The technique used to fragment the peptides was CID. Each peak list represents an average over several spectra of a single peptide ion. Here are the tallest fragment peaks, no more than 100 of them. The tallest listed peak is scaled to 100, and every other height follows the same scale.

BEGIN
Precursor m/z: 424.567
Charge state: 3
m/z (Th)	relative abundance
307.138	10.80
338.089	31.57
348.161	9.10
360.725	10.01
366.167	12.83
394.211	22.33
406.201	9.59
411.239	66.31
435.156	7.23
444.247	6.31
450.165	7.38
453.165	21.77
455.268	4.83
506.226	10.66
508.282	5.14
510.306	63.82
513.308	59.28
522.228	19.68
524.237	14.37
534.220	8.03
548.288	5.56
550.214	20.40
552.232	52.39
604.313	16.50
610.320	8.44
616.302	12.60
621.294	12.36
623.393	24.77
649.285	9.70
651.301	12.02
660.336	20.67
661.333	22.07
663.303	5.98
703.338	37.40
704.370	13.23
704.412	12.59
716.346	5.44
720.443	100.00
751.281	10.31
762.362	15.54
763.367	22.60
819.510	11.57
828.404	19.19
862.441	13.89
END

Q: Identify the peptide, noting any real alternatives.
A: GEEHVPIVHVR (prob. 0.99)

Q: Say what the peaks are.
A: 720.443 y6, 411.239 y3, 510.306 y4, 552.232 b5, 623.393 y5, 394.211 y3-NH3, 453.165 b4, 762.362 b7, 524.237 a5, 366.167 internal EHV, 621.294 a6, 819.510 y7, 360.725 y6^2+, 649.285 b6, 348.161 internal EHV-H2O, 534.220 b5-H2O, 435.156 b4-H2O